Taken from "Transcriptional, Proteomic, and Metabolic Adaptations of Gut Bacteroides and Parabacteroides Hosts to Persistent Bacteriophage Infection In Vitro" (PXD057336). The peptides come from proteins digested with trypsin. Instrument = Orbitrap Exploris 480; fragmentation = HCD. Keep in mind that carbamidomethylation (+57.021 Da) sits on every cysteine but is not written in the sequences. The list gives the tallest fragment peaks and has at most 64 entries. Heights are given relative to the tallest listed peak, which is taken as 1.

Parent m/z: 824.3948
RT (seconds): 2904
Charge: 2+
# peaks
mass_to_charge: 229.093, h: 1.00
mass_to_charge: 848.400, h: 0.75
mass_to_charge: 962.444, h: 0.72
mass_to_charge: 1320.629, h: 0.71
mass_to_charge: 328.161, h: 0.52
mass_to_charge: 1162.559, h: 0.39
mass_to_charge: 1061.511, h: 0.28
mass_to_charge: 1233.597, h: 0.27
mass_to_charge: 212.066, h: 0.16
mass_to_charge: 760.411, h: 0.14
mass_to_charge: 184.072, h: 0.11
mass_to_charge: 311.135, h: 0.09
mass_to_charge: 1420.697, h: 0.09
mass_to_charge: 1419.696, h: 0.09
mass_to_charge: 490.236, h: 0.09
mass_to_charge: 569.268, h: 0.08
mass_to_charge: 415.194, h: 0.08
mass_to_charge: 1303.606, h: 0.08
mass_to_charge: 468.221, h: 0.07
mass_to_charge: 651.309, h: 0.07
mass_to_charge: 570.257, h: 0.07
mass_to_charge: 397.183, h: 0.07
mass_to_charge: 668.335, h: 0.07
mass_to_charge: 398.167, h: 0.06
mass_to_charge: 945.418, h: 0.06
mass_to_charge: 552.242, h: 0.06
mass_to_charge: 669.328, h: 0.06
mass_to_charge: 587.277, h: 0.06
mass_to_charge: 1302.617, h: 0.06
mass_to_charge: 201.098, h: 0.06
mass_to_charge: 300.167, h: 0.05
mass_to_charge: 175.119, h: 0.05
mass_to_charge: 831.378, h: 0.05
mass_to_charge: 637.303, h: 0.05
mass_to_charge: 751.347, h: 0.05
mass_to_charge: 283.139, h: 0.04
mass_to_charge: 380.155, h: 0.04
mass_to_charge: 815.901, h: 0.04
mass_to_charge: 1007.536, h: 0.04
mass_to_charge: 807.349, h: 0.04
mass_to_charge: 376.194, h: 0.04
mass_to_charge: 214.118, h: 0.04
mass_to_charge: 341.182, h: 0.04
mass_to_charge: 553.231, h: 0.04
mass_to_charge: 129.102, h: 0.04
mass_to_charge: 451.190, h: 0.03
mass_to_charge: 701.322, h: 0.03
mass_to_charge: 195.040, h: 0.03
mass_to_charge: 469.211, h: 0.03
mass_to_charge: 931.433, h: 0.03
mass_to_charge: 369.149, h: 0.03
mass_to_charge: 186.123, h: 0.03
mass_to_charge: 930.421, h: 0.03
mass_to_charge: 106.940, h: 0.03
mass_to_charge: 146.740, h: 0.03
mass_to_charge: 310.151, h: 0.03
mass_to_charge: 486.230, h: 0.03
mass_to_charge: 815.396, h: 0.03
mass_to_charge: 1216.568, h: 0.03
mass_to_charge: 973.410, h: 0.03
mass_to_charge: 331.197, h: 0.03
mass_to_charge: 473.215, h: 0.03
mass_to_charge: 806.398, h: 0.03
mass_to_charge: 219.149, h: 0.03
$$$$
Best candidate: NNVSATVNPNFNSNR, probability 0.99
Molecular formula: C67H106N24O25 | Intensity explained: 85% | Bond coverage: 12 of 14 | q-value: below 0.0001 | Precursor neutral mass: 1646.775 Da | Residues the ladder does not order: S13-N14
Peak annotations: y1 at 175.119 | int NV-28 at 186.123 | a2 at 201.098 | b2-17 at 212.066 | int NV at 214.118 | b2 at 229.093 | a3 at 300.167 | b3-18 at 310.151 | b3-17 at 311.135 | b3 at 328.161 | y3 at 376.194 | b4-18 at 397.183 | b4-17 at 398.167 | b4 at 415.194 | b5-18 at 468.221 | int NPNF at 473.215 | b5 at 486.230 | y4 at 490.236 | b6-18 at 569.268 | b6-17 at 570.257 | b6 at 587.277 | y5 at 637.303 | b7-18 at 668.335 | y6 at 751.347 | precursor-18^2+ at 815.396 | precursor-18^2+ isotope at 815.901 | y7-17 at 831.378 | y7 at 848.400 | y8-17 at 945.418 | y8 at 962.444 | y9 at 1061.511 | y10 at 1162.559 | y11-17 at 1216.568 | y11 at 1233.597 | y12-18 at 1302.617 | y12-17 at 1303.606 | y12 at 1320.629 | y13 at 1419.696 | y13 isotope at 1420.697